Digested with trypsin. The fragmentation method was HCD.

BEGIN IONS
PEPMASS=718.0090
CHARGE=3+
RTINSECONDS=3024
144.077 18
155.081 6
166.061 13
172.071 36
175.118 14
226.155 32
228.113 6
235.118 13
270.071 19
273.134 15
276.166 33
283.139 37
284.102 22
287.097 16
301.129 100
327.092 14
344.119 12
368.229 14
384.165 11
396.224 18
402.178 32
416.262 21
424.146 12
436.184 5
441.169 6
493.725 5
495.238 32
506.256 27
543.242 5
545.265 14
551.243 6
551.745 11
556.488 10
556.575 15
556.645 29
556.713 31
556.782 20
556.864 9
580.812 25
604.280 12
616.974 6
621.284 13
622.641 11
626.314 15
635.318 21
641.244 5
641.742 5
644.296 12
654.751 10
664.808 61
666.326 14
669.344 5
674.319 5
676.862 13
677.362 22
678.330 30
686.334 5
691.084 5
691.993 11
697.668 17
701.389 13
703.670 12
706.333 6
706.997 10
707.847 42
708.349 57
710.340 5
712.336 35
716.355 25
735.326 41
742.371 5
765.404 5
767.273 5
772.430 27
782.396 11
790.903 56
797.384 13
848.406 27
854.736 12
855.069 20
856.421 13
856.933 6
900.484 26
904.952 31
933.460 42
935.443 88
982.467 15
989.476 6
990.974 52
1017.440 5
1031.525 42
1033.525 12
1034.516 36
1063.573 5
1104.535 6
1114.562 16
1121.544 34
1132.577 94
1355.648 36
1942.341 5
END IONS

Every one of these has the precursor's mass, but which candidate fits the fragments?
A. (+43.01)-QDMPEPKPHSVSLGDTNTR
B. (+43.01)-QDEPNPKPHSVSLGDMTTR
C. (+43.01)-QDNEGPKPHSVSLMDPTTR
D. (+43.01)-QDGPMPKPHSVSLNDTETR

Choice D, (+43.01)-QDGPMPKPHSVSLNDTETR.

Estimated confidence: very high, 99%
Fragment assignments:
  175.12 y_1 +R
  276.17 y_2 +T
  506.26 y_4 +TE
  621.28 y_5 +D
  735.33 y_6 +N
  848.41 y_7 +L
  935.44 y_8 +S
  1034.52 y_9 +V
  1121.54 y_10 +S
  1355.65 y_12 +PH
  678.33 y_12(2+)
  742.37 y_13(2+) +K
  790.90 y_14(2+) +P
  856.42 y_15(2+) +M
  904.95 y_16(2+) +P
  933.46 y_17(2+) +G
  622.64 y_17(3+)
  990.97 y_18(2+) +D
  172.07 b_1 +(+43.01)-Q
  287.10 b_2 +D
  344.12 b_3 +G
  441.17 b_4 +P
  782.40 y_14-NH3(2+)
  982.47 y_18-NH3(2+)
  270.07 b_2-NH3
  327.09 b_3-NH3
  424.15 b_4-NH3
  551.24 b_10-NH3(2+)
  644.30 b_12-NH3(2+)
  144.08 a_1
  712.34 precursor-NH3(3+)